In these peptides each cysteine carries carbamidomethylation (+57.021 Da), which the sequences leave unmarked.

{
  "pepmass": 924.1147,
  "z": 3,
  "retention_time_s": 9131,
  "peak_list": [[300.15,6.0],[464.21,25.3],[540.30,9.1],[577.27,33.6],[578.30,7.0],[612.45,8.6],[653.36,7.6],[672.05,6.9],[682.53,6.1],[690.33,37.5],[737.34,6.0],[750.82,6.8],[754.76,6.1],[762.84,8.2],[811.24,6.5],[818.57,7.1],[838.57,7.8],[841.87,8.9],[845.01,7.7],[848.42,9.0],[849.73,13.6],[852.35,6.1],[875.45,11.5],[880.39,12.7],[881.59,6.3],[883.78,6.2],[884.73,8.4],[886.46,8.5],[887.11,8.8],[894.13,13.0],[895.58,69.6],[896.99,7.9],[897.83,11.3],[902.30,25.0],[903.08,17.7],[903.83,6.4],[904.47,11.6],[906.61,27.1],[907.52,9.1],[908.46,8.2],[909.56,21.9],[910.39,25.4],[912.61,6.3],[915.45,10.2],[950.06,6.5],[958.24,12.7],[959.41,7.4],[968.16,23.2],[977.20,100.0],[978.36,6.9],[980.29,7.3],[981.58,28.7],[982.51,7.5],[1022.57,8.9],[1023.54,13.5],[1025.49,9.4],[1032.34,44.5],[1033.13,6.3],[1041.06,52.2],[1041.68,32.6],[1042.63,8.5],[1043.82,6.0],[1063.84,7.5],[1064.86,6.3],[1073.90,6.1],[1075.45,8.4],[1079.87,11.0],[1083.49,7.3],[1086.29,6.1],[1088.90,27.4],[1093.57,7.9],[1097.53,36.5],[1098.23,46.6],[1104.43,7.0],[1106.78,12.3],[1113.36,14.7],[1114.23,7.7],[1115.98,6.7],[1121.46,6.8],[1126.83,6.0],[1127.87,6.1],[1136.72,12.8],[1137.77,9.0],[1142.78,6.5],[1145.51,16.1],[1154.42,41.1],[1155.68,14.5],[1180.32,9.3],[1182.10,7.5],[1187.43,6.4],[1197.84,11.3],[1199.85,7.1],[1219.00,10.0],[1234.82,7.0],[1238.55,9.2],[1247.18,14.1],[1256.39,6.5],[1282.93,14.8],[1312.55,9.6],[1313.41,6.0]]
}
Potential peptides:
#1 (+43.01)-YAGELIQYPFSSSELFNQLYETK	probable
Mods: carbamylation on the N-terminus | Molecular formula: C128H184N28O41 | Precursor mass error: +1.8 ppm | Matched intensity: 40% | Bond coverage: 11 of 22 | Precursor neutral mass: 2769.322 Da | Residues whose order the peaks leave open: G3-E4, P9-E14, L15-Q18, E21-K23
Ions assigned: {"y4": 540.30, "y5": 653.36, "y9": 1155.68, "y16++": 977.20, "y17++": 1041.06, "y18++": 1097.53, "y19++": 1154.42, "y21++": 1247.18, "y22++": 1282.93, "b4": 464.21, "b5": 577.27, "b6": 690.33, "b7": 818.57, "b8": 981.58, "b20++": 1197.84, "y8-NH3": 1025.49, "y16-H2O++": 968.16, "y7 or y15++": 895.58, "b11 or b22++": 1312.55, "b5 isotope": 578.30, "b8 isotope": 982.51}

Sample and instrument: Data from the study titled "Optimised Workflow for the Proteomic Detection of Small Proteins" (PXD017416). Derived from Bacillus subtilis subsp. subtilis str. 168. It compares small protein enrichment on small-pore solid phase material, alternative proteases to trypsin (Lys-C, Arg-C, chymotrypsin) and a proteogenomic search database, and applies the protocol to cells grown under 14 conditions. Experimental condition: strain: 168 trp+; material: cells; extract: Lys-C digest; method: LTQ Orbitrap Elite, CID. The digestion used trypsin. For these spectra the fragmentation method was CID. MS2 resolution: low (0.5 m/z tolerance).